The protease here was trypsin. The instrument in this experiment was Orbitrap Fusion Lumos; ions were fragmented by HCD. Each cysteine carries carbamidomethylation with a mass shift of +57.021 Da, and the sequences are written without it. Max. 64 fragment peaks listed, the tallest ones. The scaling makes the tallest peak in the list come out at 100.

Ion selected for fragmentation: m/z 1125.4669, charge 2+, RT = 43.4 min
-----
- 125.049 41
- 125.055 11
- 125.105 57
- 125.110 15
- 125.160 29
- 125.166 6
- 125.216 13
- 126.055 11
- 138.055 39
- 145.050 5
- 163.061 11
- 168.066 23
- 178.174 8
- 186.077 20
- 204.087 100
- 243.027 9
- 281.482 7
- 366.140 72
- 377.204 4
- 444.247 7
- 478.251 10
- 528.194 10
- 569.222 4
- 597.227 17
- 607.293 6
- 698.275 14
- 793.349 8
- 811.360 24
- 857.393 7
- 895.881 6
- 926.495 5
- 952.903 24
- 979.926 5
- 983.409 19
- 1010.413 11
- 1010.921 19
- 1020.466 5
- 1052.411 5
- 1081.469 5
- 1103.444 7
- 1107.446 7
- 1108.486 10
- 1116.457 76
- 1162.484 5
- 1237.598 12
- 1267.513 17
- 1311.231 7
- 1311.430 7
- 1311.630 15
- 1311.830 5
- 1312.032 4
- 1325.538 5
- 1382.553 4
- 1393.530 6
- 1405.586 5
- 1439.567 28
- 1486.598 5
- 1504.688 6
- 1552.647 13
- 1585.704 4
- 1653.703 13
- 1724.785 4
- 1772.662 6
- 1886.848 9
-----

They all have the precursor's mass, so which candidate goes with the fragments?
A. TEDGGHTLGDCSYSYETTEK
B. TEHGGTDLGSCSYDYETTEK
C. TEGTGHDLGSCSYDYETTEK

A
Matched b and y ions stand at 19 for A, 11 for B and 11 for C.

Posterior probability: 99%
Identified fragments: 1116.457 -> parent-H2O++; 1439.567 -> y12; 811.360 -> b8; 952.903 -> y17++; 1010.921 -> y18++ iso1; 983.409 -> b10; 1267.513 -> y10; 597.227 -> b6; 698.275 -> b7; 1552.647 -> y13; 1653.703 -> y14; 1010.413 -> y18++; 478.251 -> y4; 793.349 -> b8-H2O; 857.393 -> y7; 1393.530 -> b13; 895.881 -> y15++; 1772.662 -> b16; 607.293 -> y5; 1052.411 -> b19++; 377.204 -> y3; 1382.553 -> y11